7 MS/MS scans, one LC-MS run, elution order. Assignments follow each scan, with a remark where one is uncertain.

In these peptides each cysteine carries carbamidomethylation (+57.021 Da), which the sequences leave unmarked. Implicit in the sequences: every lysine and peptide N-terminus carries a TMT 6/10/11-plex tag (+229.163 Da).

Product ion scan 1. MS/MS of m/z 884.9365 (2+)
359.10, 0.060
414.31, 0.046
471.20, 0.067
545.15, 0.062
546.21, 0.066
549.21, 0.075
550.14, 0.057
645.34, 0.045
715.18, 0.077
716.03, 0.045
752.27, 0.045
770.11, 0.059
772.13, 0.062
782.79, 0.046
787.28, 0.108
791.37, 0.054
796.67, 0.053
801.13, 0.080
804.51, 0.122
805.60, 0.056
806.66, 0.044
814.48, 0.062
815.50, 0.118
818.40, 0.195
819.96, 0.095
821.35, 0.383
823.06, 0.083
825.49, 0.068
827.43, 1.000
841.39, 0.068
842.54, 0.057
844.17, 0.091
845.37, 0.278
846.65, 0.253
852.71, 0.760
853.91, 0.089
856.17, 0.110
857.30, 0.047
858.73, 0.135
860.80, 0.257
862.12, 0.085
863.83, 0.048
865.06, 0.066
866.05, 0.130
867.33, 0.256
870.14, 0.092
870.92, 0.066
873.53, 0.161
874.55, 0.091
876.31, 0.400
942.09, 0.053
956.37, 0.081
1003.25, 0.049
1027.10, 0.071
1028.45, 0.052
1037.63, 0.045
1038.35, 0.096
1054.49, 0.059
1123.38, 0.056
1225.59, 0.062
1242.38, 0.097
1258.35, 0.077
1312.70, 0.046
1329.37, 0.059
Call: LASGSS[+79.9663]ELAVGESPR - 0.55; alternatively LASGS[+79.9663]SELAVGESPR - 0.10; alternatively LAS[+79.9663]GSSELAVGESPR - 0.10
Same sequence; the site is what is uncertain.
Interpreted peaks (first sequence):
359.10, 0.060 <y3+>
414.31, 0.046 <b2+>
471.20, 0.067 <y4-NH3+>
545.15, 0.062 <y5+>
546.21, 0.066 <?>
549.21, 0.075 <?>
550.14, 0.057 <?>
645.34, 0.045 <b5+>
715.18, 0.077 <?>
716.03, 0.045 <?>
752.27, 0.045 <?>
770.11, 0.059 <?>
772.13, 0.062 <?>
782.79, 0.046 <?>
787.28, 0.108 <?>
791.37, 0.054 <?>
796.67, 0.053 <?>
801.13, 0.080 <?>
804.51, 0.122 <?>
805.60, 0.056 <?>
806.66, 0.044 <?>
814.48, 0.062 <?>
815.50, 0.118 <?>
818.40, 0.195 <?>
819.96, 0.095 <?>
821.35, 0.383 <?>
823.06, 0.083 <?>
825.49, 0.068 <?>
827.43, 1.000 <?>
841.39, 0.068 <?>
842.54, 0.057 <?>
844.17, 0.091 <?>
845.37, 0.278 <?>
846.65, 0.253 <?>
852.71, 0.760 <?>
853.91, 0.089 <?>
856.17, 0.110 <?>
857.30, 0.047 <?>
858.73, 0.135 <?>
860.80, 0.257 <?>
862.12, 0.085 <?>
863.83, 0.048 <?>
865.06, 0.066 <?>
866.05, 0.130 <?>
867.33, 0.256 <?>
870.14, 0.092 <?>
870.92, 0.066 <?>
873.53, 0.161 <?>
874.55, 0.091 <?>
876.31, 0.400 <precursor-H2O++>
942.09, 0.053 <?>
956.37, 0.081 <b8-H3PO4+>
1003.25, 0.049 <?>
1027.10, 0.071 <?>
1028.45, 0.052 <?>
1037.63, 0.045 <?>
1038.35, 0.096 <?>
1054.49, 0.059 <b8+>
1123.38, 0.056 <?>
1225.59, 0.062 <?>
1242.38, 0.097 <?>
1258.35, 0.077 <?>
1312.70, 0.046 <b12-H3PO4+>
1329.37, 0.059 <?>

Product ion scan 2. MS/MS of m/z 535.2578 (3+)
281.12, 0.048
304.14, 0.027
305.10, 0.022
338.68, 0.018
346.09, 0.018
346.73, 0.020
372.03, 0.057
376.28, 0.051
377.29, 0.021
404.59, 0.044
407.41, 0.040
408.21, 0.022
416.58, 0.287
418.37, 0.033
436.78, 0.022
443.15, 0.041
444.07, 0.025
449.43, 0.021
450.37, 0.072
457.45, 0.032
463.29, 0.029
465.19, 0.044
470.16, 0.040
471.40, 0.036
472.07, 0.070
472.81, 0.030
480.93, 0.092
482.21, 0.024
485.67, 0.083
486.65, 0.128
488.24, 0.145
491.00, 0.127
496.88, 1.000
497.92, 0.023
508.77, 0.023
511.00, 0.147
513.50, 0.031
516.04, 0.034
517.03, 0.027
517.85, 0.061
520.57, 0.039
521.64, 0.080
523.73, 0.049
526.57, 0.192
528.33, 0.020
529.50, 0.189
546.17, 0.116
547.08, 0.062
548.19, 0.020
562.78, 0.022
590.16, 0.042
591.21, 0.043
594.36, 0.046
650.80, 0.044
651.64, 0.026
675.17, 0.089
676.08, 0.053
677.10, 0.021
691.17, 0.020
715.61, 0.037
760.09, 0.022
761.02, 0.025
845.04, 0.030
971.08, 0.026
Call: NVFTS[+79.9663]AEELER - 0.90
Matched intensity: 15%
Cleavages seen: 4 of 10
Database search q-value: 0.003
Interpreted peaks:
281.12, 0.048 <?>
304.14, 0.027 <y2+>
305.10, 0.022 <?>
338.68, 0.018 <?>
346.09, 0.018 <?>
346.73, 0.020 <?>
372.03, 0.057 <?>
376.28, 0.051 <?>
377.29, 0.021 <?>
404.59, 0.044 <?>
407.41, 0.040 <?>
408.21, 0.022 <?>
416.58, 0.287 <b6-H3PO4++>
418.37, 0.033 <?>
436.78, 0.022 <?>
443.15, 0.041 <b2+>
444.07, 0.025 <?>
449.43, 0.021 <?>
450.37, 0.072 <?>
457.45, 0.032 <?>
463.29, 0.029 <?>
465.19, 0.044 <?>
470.16, 0.040 <?>
471.40, 0.036 <?>
472.07, 0.070 <?>
472.81, 0.030 <?>
480.93, 0.092 <b7-H3PO4++>
482.21, 0.024 <?>
485.67, 0.083 <?>
486.65, 0.128 <?>
488.24, 0.145 <?>
491.00, 0.127 <?>
496.88, 1.000 <?>
497.92, 0.023 <?>
508.77, 0.023 <?>
511.00, 0.147 <?>
513.50, 0.031 <?>
516.04, 0.034 <?>
517.03, 0.027 <?>
517.85, 0.061 <?>
520.57, 0.039 <?>
521.64, 0.080 <?>
523.73, 0.049 <?>
526.57, 0.192 <?>
528.33, 0.020 <?>
529.50, 0.189 <?>
546.17, 0.116 <y4+>
547.08, 0.062 <?>
548.19, 0.020 <?>
562.78, 0.022 <?>
590.16, 0.042 <?>
591.21, 0.043 <?>
594.36, 0.046 <?>
650.80, 0.044 <?>
651.64, 0.026 <?>
675.17, 0.089 <y5+>
676.08, 0.053 <?>
677.10, 0.021 <?>
691.17, 0.020 <?>
715.61, 0.037 <?>
760.09, 0.022 <?>
761.02, 0.025 <?>
845.04, 0.030 <?>
971.08, 0.026 <?>

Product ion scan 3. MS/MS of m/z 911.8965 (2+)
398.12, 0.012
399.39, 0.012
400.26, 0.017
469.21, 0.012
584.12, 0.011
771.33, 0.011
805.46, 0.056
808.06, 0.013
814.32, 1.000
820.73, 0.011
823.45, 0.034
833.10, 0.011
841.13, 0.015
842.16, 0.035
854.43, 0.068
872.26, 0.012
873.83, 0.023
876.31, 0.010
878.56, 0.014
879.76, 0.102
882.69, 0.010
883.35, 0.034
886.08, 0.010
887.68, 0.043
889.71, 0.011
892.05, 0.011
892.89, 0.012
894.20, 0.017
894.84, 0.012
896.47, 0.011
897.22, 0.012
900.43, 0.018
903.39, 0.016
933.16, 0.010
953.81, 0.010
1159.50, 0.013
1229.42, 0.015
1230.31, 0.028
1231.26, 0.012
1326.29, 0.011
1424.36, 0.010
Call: GLPS[+79.9663]PYNMSAPGS[+79.9663]R - 0.75; alternatively GLPSPYNMS[+79.9663]APGS[+79.9663]R - 0.10
Same sequence; the site is what is uncertain.
Protein match: Desmoplakin (Dsp, E9Q557)
Residues: 2824-2837
Interpreted peaks (first sequence): nothing assigned

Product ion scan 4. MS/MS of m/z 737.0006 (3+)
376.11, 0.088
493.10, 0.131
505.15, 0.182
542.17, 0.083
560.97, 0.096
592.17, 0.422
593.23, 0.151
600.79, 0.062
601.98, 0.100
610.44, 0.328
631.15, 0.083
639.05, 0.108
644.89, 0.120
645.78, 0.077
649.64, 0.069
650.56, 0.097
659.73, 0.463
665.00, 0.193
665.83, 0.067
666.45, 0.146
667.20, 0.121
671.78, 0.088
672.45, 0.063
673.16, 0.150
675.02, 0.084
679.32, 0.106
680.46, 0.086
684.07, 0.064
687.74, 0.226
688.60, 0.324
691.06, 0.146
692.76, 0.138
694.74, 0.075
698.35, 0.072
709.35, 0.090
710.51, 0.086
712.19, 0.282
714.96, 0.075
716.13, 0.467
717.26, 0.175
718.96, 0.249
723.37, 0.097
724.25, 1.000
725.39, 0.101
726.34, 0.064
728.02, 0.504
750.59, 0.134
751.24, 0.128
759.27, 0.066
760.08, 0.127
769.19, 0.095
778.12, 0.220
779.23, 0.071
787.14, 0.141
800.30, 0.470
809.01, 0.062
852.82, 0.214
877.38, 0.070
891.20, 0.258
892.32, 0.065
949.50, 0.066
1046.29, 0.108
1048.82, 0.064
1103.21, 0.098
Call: DSSTS[+79.9663]PGDYVLSVSENSR - 0.40; alternatively DSS[+79.9663]TSPGDYVLSVSENSR - 0.25; alternatively DS[+79.9663]STSPGDYVLSVSENSR - 0.20; alternatively DSST[+79.9663]SPGDYVLSVSENSR - 0.05
Same sequence; the site is what is uncertain.
Protein match: Adapter molecule crk (Crk, Q64010)
Residues: 39-56
Interpreted peaks (first sequence):
376.11, 0.088 <y3+>
493.10, 0.131 <?>
505.15, 0.182 <y4+>
542.17, 0.083 <?>
560.97, 0.096 <?>
592.17, 0.422 <y5+>
593.23, 0.151 <y5+ isotope>
600.79, 0.062 <?>
601.98, 0.100 <?>
610.44, 0.328 <b9++>
631.15, 0.083 <?>
639.05, 0.108 <?>
644.89, 0.120 <?>
645.78, 0.077 <?>
649.64, 0.069 <?>
650.56, 0.097 <?>
659.73, 0.463 <b10++>
665.00, 0.193 <?>
665.83, 0.067 <?>
666.45, 0.146 <?>
667.20, 0.121 <b11-H3PO4++>
671.78, 0.088 <?>
672.45, 0.063 <?>
673.16, 0.150 <y6-H2O+>
675.02, 0.084 <?>
679.32, 0.106 <?>
680.46, 0.086 <?>
684.07, 0.064 <?>
687.74, 0.226 <?>
688.60, 0.324 <?>
691.06, 0.146 <y6+>
692.76, 0.138 <?>
694.74, 0.075 <?>
698.35, 0.072 <?>
709.35, 0.090 <?>
710.51, 0.086 <?>
712.19, 0.282 <y13++>
714.96, 0.075 <?>
716.13, 0.467 <b11++>
717.26, 0.175 <?>
718.96, 0.249 <?>
723.37, 0.097 <?>
724.25, 1.000 <?>
725.39, 0.101 <?>
726.34, 0.064 <?>
728.02, 0.504 <?>
750.59, 0.134 <?>
751.24, 0.128 <?>
759.27, 0.066 <?>
760.08, 0.127 <?>
769.19, 0.095 <b5-H2O+>
778.12, 0.220 <y7+>
779.23, 0.071 <y7+ isotope>
787.14, 0.141 <b5+>
800.30, 0.470 <b13-H2O++>
809.01, 0.062 <?>
852.82, 0.214 <b14++>
877.38, 0.070 <?>
891.20, 0.258 <y8+>
892.32, 0.065 <y8+ isotope>
949.50, 0.066 <?>
1046.29, 0.108 <?>
1048.82, 0.064 <?>
1103.21, 0.098 <?>

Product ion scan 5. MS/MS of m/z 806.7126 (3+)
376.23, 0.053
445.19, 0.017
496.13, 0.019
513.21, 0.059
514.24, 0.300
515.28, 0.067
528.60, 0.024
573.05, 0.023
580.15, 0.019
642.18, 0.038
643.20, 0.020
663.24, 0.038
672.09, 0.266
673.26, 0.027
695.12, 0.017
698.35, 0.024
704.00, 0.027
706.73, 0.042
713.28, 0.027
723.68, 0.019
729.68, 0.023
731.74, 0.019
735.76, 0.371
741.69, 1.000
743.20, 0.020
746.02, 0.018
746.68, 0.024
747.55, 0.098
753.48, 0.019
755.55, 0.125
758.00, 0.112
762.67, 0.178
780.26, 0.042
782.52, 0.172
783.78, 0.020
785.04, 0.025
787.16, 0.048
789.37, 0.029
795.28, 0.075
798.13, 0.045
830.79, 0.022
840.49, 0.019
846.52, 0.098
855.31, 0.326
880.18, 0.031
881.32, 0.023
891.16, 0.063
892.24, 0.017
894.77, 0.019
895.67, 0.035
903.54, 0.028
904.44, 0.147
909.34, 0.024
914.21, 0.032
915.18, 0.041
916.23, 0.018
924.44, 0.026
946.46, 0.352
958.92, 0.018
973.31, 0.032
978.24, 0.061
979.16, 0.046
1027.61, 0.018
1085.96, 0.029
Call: TNSPS[+79.9663]IS[+79.9663]PSMLSNAEHK - 0.55; alternatively TNS[+79.9663]PSIS[+79.9663]PSMLSNAEHK - 0.35
Same sequence; the site is what is uncertain.
Protein match: Ataxin-2 (Atxn2, O70305)
Residues: 830-846
Interpreted peaks (first sequence):
376.23, 0.053 <y1+>
445.19, 0.017 <?>
496.13, 0.019 <?>
513.21, 0.059 <y2+>
514.24, 0.300 <b3-H2O+ or y7++>
515.28, 0.067 <?>
528.60, 0.024 <?>
573.05, 0.023 <?>
580.15, 0.019 <?>
642.18, 0.038 <?>
643.20, 0.020 <?>
663.24, 0.038 <?>
672.09, 0.266 <y10++>
673.26, 0.027 <?>
695.12, 0.017 <?>
698.35, 0.024 <b5-H3PO4+>
704.00, 0.027 <b11-H3PO4++>
706.73, 0.042 <?>
713.28, 0.027 <y4+>
723.68, 0.019 <?>
729.68, 0.023 <?>
731.74, 0.019 <?>
735.76, 0.371 <?>
741.69, 1.000 <?>
743.20, 0.020 <?>
746.02, 0.018 <?>
746.68, 0.024 <?>
747.55, 0.098 <b12-H3PO4++>
753.48, 0.019 <?>
755.55, 0.125 <y11++>
758.00, 0.112 <?>
762.67, 0.178 <?>
780.26, 0.042 <?>
782.52, 0.172 <?>
783.78, 0.020 <?>
785.04, 0.025 <?>
787.16, 0.048 <?>
789.37, 0.029 <?>
795.28, 0.075 <?>
798.13, 0.045 <?>
830.79, 0.022 <?>
840.49, 0.019 <?>
846.52, 0.098 <y13-H3PO4++>
855.31, 0.326 <?>
880.18, 0.031 <?>
881.32, 0.023 <?>
891.16, 0.063 <?>
892.24, 0.017 <?>
894.77, 0.019 <?>
895.67, 0.035 <?>
903.54, 0.028 <?>
904.44, 0.147 <b15-H3PO4++>
909.34, 0.024 <b6+>
914.21, 0.032 <?>
915.18, 0.041 <?>
916.23, 0.018 <?>
924.44, 0.026 <?>
946.46, 0.352 <?>
958.92, 0.018 <?>
973.31, 0.032 <?>
978.24, 0.061 <?>
979.16, 0.046 <?>
1027.61, 0.018 <?>
1085.96, 0.029 <?>

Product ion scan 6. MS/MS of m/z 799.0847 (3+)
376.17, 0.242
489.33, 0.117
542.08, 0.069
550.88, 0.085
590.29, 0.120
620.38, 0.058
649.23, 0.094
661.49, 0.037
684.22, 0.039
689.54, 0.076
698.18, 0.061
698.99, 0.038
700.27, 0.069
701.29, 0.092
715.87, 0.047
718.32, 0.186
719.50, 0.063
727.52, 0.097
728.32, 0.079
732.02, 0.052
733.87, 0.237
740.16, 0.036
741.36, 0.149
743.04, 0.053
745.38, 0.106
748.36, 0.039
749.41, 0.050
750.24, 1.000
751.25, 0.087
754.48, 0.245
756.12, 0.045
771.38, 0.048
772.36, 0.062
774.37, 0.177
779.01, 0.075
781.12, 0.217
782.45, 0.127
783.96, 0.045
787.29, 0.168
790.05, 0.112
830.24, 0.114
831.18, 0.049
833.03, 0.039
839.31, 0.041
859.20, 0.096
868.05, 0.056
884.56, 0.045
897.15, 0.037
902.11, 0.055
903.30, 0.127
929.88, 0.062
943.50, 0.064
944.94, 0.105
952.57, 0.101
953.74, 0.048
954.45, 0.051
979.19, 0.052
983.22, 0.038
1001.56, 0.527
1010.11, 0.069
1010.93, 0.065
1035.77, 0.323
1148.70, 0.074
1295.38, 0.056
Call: STCAPSS[+79.9663]PPTPATLGATIK - 0.75; alternatively STCAPS[+79.9663]SPPTPATLGATIK - 0.15; alternatively STCAPSSPPT[+79.9663]PATLGATIK - 0.10
Same sequence; the site is what is uncertain.
Protein match: GRB2-associated and regulator of MAPK protein (Garem1, Q3UFT3)
Residues: 487-505
Interpreted peaks (first sequence):
376.17, 0.242 <y1+>
489.33, 0.117 <y2+>
542.08, 0.069 <?>
550.88, 0.085 <y9++>
590.29, 0.120 <y3+>
620.38, 0.058 <?>
649.23, 0.094 <b4+>
661.49, 0.037 <y4+>
684.22, 0.039 <?>
689.54, 0.076 <?>
698.18, 0.061 <?>
698.99, 0.038 <?>
700.27, 0.069 <y5-H2O+>
701.29, 0.092 <y5-NH3+>
715.87, 0.047 <?>
718.32, 0.186 <y5+ or a5+>
719.50, 0.063 <?>
727.52, 0.097 <?>
728.32, 0.079 <?>
732.02, 0.052 <?>
733.87, 0.237 <b13-H3PO4++>
740.16, 0.036 <?>
741.36, 0.149 <?>
743.04, 0.053 <?>
745.38, 0.106 <?>
748.36, 0.039 <?>
749.41, 0.050 <?>
750.24, 1.000 <?>
751.25, 0.087 <?>
754.48, 0.245 <?>
756.12, 0.045 <?>
771.38, 0.048 <?>
772.36, 0.062 <?>
774.37, 0.177 <?>
779.01, 0.075 <?>
781.12, 0.217 <?>
782.45, 0.127 <?>
783.96, 0.045 <?>
787.29, 0.168 <?>
790.05, 0.112 <?>
830.24, 0.114 <b14-H2O++>
831.18, 0.049 <?>
833.03, 0.039 <?>
839.31, 0.041 <b14++>
859.20, 0.096 <?>
868.05, 0.056 <?>
884.56, 0.045 <?>
897.15, 0.037 <?>
902.11, 0.055 <?>
903.30, 0.127 <b16++>
929.88, 0.062 <?>
943.50, 0.064 <?>
944.94, 0.105 <b17-H2O++>
952.57, 0.101 <?>
953.74, 0.048 <?>
954.45, 0.051 <?>
979.19, 0.052 <?>
983.22, 0.038 <?>
1001.56, 0.527 <b18-H2O++>
1010.11, 0.069 <?>
1010.93, 0.065 <?>
1035.77, 0.323 <?>
1148.70, 0.074 <?>
1295.38, 0.056 <b10+>

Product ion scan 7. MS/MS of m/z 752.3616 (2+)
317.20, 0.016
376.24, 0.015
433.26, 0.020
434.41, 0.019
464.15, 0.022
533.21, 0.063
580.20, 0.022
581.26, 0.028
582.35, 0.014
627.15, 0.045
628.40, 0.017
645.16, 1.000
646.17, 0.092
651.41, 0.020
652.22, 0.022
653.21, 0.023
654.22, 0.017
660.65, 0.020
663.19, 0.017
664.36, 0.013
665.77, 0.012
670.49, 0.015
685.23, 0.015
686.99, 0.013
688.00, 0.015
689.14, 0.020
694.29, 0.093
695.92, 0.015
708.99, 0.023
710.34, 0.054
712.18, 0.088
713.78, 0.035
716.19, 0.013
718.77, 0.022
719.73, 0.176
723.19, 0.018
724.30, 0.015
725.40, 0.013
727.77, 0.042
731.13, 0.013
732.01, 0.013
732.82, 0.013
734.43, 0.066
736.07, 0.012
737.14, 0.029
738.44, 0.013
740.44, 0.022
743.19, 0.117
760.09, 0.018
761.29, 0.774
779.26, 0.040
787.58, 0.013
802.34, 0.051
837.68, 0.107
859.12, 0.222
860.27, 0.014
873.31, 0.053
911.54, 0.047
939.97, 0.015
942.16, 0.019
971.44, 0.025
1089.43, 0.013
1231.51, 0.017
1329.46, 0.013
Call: SFS[+79.9663]LDPLMER - 0.99
Matched intensity: 57%
Cleavages seen: 3 of 9
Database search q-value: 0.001
Protein match: Tensin-2 (Tns2, Q8CGB6)
Residues: 118-127
Interpreted peaks:
317.20, 0.016 <?>
376.24, 0.015 <?>
433.26, 0.020 <?>
434.41, 0.019 <?>
464.15, 0.022 <b2+>
533.21, 0.063 <b3-H3PO4+>
580.20, 0.022 <?>
581.26, 0.028 <?>
582.35, 0.014 <?>
627.15, 0.045 <y5-H2O+>
628.40, 0.017 <?>
645.16, 1.000 <y5+>
646.17, 0.092 <?>
651.41, 0.020 <?>
652.22, 0.022 <?>
653.21, 0.023 <?>
654.22, 0.017 <?>
660.65, 0.020 <?>
663.19, 0.017 <?>
664.36, 0.013 <?>
665.77, 0.012 <?>
670.49, 0.015 <?>
685.23, 0.015 <?>
686.99, 0.013 <?>
688.00, 0.015 <?>
689.14, 0.020 <?>
694.29, 0.093 <?>
695.92, 0.015 <?>
708.99, 0.023 <?>
710.34, 0.054 <?>
712.18, 0.088 <?>
713.78, 0.035 <?>
716.19, 0.013 <?>
718.77, 0.022 <?>
719.73, 0.176 <?>
723.19, 0.018 <?>
724.30, 0.015 <?>
725.40, 0.013 <?>
727.77, 0.042 <?>
731.13, 0.013 <?>
732.01, 0.013 <?>
732.82, 0.013 <?>
734.43, 0.066 <?>
736.07, 0.012 <?>
737.14, 0.029 <?>
738.44, 0.013 <?>
740.44, 0.022 <?>
743.19, 0.117 <?>
760.09, 0.018 <?>
761.29, 0.774 <b5-H3PO4+>
779.26, 0.040 <?>
787.58, 0.013 <?>
802.34, 0.051 <?>
837.68, 0.107 <?>
859.12, 0.222 <b5+>
860.27, 0.014 <b5+ isotope>
873.31, 0.053 <y7+>
911.54, 0.047 <?>
939.97, 0.015 <?>
942.16, 0.019 <?>
971.44, 0.025 <b7-H3PO4+>
1089.43, 0.013 <y9-H3PO4+>
1231.51, 0.017 <b9-H3PO4+>
1329.46, 0.013 <?>

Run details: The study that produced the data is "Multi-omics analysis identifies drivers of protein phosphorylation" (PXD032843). The sample was taken from Mus musculus. Experimental condition: strain: Collaborative Cross strains (mixed in multiplex); material: liver; treatment: fasted 6 hours; extract: Fe-NTA phosphopeptide enrichment; multiplexed samples: male and female mice of 58 Collaborative Cross strains plus pooled reference. Proteolytic enzyme: trypsin. Note that fragmentation was by CID. MS2 resolution: low (0.5 m/z tolerance).